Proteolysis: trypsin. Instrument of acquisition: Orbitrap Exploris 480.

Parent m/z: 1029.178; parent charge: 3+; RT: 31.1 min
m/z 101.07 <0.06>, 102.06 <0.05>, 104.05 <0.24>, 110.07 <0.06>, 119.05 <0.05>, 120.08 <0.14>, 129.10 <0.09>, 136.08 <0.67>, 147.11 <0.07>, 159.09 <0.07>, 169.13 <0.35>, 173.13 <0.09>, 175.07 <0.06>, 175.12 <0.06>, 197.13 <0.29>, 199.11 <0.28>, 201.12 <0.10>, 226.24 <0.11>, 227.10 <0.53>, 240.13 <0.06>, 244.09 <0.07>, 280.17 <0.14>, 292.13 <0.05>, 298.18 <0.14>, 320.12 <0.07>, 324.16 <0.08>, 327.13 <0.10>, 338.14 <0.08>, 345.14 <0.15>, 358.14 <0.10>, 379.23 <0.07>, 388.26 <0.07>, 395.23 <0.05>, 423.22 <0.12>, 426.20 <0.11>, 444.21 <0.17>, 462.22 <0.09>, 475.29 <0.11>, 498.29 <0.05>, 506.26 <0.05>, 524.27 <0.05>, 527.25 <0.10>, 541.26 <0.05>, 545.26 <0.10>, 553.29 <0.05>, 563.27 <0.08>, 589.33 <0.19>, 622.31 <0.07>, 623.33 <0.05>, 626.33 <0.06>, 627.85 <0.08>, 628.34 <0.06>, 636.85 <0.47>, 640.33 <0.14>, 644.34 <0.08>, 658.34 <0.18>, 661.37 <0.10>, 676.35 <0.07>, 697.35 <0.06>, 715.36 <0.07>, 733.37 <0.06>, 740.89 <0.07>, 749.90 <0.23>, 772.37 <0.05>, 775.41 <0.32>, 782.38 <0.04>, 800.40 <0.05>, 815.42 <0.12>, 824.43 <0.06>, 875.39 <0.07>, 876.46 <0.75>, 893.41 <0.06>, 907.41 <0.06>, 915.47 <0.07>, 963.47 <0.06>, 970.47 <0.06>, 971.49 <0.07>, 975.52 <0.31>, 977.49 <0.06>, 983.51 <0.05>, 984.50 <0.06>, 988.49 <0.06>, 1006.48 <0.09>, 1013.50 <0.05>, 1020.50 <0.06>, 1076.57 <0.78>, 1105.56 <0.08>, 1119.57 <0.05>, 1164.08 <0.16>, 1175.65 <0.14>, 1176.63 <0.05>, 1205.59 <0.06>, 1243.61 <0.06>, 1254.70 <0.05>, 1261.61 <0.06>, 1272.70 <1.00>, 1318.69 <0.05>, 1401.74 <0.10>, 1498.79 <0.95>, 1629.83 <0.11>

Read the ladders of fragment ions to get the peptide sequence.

The 3+ precursor at m/z 1029.178 corresponds to a neutral mass of 3084.512 Da.

y ladder, starting at 19.018 for water plus a proton, read from the C-terminus:
y1 147.11: +128.09 = K
y ion 388.26: +241.15 = a gap that may be L/I + Q (this step gives no order)
y ion 475.29: +87.03 = S
y ion 589.33: +114.04 = N
y ion 775.41: +186.08 = W
y ion 876.46: +101.05 = T
y ion 975.52: +99.06 = V
y ion 1076.57: +101.05 = T
y ion 1175.65: +99.08 = V
y ion 1272.70: +97.05 = P
y ion 1401.74: +129.04 = E
y ion 1498.79: +97.05 = P
y ion 1629.83: +131.04 = M
Delta (MH+ - last y): 1455.69 = an unread stretch

b ions, from the N-terminus, starting at a proton (1.007):
b2 175.07: +174.06 = a gap consistent with S + S
b ion 462.22: +287.15 = a gap that may be M + R (this step gives no order)
b ion 563.27: +101.05 = T
b ion 676.35: +113.08 = L/I
b ion 733.37: +57.02 = G
b ion 907.41: +174.04 = an unread stretch
b ion 1020.50: +113.09 = L/I
b ion 1119.57: +99.07 = V

b 1119.57 plus y 1629.83 differs from the neutral mass plus two protons by 337.13 = an unread stretch

These singly charged ions give only part of the sequence: [174.06 Da][287.15 Da]TLG[174.04 Da]LV[337.13 Da]MPEPVTVTWNS[241.15 Da]K. Read L as L or I.

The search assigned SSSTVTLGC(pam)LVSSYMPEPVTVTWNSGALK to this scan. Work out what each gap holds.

Gap 174.06 -> SS (174.064)
Gap 287.15 -> STV (287.148)
Gap 174.04 -> C(pam) (174.046)
Gap 337.13 -> SSY (337.127)
Gap 241.15 -> GAL (241.143)
The peptide's calculated mass is 3084.515 Da.

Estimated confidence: 0.90
Fragment matches:
102.06  immonium E
104.05  immonium M
129.10  y1-H2O
136.08  immonium Y
147.11  y1
159.09  immonium W
169.13  internal PV-CO
173.13  internal TV-CO
175.07  b2
197.13  internal PV
199.11  internal PE-CO
201.12  internal TV
227.10  internal PE
244.09  b3-H2O
280.17  internal PVT-H2O
298.18  internal PVT
320.12  internal SSY-H2O
324.16  internal PEP
338.14  internal SSY
345.14  b4-H2O
358.14  internal MPE
388.26  y4
423.22  internal PEPV
444.21  b5-H2O
462.22  b5
475.29  y5
524.27  internal PEPVT
545.26  b6-H2O
563.27  b6
589.33  y6
627.85  y12-H2O++
628.34  y12-NH3++
636.85  y12++
658.34  b7-H2O
676.35  b7
715.36  b8-H2O
733.37  b8
740.89  y14-H2O++
749.90  y14++
775.41  y7
815.42  y15++
876.46  y8
907.41  b9
975.52  y9
1020.50  b10
1076.57  y10
1119.57  b11
1175.65  y11
1205.59  y22++
1254.70  y12-H2O
1272.70  y12
1401.74  y13
1498.79  y14
1629.83  y15